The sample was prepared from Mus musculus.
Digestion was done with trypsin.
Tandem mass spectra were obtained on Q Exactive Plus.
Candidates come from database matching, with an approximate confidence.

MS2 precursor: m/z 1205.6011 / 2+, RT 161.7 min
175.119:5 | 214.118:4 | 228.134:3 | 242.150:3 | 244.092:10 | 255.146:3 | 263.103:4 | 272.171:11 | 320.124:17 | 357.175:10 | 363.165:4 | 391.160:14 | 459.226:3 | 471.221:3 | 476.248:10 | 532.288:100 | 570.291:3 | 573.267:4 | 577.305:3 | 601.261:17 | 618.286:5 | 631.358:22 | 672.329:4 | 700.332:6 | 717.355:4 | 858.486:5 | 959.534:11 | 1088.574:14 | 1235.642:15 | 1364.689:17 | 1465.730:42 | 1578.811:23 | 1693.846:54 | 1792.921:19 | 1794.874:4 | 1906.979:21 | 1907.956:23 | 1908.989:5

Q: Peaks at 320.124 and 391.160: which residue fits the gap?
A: With a residue mass of 71.037, alanine (A) matches the gap of 71.036.

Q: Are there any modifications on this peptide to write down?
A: Yes, it bears deamidation on Q13.

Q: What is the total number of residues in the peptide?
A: It contains 21 residues.

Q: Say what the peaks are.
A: 175.119 -> y1 +R, 272.171 -> y2 +P, 532.288 -> y4 +PY, 631.358 -> y5 +V, 858.486 -> y7 +NL, 959.534 -> y8 +T, 1088.574 -> y9 +Q[Deamidated], 1235.642 -> y10 +F, 1364.689 -> y11 +E, 1465.730 -> y12 +T, 1578.811 -> y13 +L, 1693.846 -> y14 +D, 1792.921 -> y15 +V, 1906.979 -> y16 +N, 263.103 -> b2 +FD, 320.124 -> b3 +G, 391.160 -> b4 +A, 618.286 -> b6 +LN, 717.355 -> b7 +V, 255.146 -> y2-NH3, 601.261 -> b6-NH3, 700.332 -> b7-NH3, 363.165 -> a4, 214.118 -> int. NV, 228.134 -> int. LN, 242.150 -> int. GAL, 244.092 -> int. DGA, 357.175 -> int. DGAL

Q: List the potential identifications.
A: FDGALNVDLTEFQ[Deamidated]TNLVPYPR (confidence 99%)

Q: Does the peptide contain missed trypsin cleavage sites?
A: No missed sites.

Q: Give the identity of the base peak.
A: The signal at m/z 532.288 is annotated y4: the last 4 residues (PYPR), charge 1+.

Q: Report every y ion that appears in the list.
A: y1, y2, y4, y5, y7, y8, y9, y10, y11, y12, y13, y14, y15 and y16.